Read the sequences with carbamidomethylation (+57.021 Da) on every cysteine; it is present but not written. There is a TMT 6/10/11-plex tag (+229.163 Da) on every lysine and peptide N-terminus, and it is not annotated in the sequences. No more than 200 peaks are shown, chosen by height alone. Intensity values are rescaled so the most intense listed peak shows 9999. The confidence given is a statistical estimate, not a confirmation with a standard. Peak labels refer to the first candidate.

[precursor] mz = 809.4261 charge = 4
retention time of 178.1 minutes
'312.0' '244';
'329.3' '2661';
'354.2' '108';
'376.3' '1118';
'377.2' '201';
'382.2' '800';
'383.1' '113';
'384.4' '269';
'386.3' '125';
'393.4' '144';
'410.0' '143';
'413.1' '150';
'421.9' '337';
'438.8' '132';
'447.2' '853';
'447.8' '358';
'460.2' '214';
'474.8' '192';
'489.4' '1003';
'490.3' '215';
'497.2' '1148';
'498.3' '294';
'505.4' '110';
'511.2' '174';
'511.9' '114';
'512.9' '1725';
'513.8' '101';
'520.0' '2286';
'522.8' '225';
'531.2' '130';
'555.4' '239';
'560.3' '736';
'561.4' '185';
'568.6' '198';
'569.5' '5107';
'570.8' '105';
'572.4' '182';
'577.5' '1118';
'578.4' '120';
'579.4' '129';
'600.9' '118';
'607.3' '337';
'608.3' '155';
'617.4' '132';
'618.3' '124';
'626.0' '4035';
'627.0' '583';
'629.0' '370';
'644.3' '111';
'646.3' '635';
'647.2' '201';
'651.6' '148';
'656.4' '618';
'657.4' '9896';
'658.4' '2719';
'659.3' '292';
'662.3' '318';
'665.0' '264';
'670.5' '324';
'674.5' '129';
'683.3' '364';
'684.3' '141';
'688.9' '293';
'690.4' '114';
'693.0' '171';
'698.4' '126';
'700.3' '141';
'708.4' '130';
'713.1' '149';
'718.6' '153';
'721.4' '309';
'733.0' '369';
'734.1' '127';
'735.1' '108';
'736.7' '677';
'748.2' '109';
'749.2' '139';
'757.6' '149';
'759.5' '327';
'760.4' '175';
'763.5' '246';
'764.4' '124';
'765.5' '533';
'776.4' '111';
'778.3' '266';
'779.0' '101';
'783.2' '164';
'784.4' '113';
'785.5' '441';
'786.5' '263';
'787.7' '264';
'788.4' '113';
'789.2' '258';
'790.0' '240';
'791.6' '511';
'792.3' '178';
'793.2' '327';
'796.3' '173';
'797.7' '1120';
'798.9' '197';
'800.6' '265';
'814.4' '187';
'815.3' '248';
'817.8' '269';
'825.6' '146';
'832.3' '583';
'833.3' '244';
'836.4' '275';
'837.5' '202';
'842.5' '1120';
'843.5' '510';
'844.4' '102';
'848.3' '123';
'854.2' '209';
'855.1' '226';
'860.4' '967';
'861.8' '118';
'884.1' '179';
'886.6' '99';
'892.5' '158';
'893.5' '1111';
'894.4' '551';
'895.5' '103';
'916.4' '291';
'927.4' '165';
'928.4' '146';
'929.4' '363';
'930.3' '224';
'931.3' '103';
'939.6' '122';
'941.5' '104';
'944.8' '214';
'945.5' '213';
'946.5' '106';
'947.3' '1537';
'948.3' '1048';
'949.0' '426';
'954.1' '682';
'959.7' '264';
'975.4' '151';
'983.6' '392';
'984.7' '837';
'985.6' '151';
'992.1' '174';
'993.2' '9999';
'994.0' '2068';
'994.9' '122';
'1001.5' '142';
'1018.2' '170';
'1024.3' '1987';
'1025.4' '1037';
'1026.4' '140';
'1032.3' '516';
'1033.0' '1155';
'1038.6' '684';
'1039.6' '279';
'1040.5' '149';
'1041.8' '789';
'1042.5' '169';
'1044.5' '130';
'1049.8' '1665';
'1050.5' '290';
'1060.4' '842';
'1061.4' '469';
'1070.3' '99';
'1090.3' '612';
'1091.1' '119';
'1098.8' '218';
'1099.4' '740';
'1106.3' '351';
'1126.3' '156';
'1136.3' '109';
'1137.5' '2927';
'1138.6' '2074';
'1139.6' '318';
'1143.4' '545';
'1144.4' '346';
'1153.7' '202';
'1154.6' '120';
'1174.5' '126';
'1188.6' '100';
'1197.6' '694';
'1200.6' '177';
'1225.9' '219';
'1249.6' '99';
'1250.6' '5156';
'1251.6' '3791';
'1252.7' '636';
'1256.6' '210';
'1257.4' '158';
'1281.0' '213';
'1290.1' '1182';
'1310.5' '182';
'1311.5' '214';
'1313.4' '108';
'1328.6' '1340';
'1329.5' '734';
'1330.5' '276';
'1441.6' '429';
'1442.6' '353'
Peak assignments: y1 = 376.3, y2 = 489.4, y3 = 560.3, y4 = 657.4, y4++ = 329.3, y5 = 785.5, y6 = 842.5, y8 = 1038.6, y8++ = 520.0, y9 = 1153.7, y9++ = 577.5, y13++ = 763.5, y17++ = 993.2, y18++ = 1049.8, b2 = 460.2, b3 = 607.3, b5 = 836.4, b6 = 893.5, b7++ = 512.9, b8 = 1137.5, b8++ = 569.5, b9 = 1250.6, b9++ = 626.0, b22++ = 1290.1, y1 isotope = 377.2, y2 isotope = 490.3, y3 isotope = 561.4, b3 isotope = 608.3, y4 isotope = 658.4, y5 isotope = 786.5, y6 isotope = 843.5, b6 isotope = 894.4, y8 isotope = 1039.6, b8 isotope = 1138.6, y9 isotope = 1154.6, b9 isotope = 1251.6
First choice: TEFTQGMILPTM(ox)NGESVDPVGQPALK
Certainty: confident, 99%
Mods: oxidation on M12
Molecular formula: C136[13C]8H234N32[15N]2O45S2
Theoretical neutral mass: 3233.6718 Da
Error: +1.1 ppm
Explained intensity: 56%
Backbone bonds with an ion: 16 of 25
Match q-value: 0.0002
From protein: Activator of 90 kDa heat shock protein ATPase homolog 1 (AHSA1, O95433)
Position in protein: 157-182
Precursor neutral mass: 3233.675 Da

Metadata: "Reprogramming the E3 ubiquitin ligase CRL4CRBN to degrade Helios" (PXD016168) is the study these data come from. Species sampled: Homo sapiens. Sample conditions: run type: fraction series; strain: Jurkat; material: cells; health: T-cell acute lymphoblastic leukemia cell line; time: 4 hours; tmt channels: vehicle (DMSO) x3, ALV1 1 µM, ALV2 1 µM; fraction: 1. The proteins were cleaved with trypsin. How were the spectra acquired? On Orbitrap Fusion Lumos, using CID. MS2 resolution: low (0.5 m/z tolerance).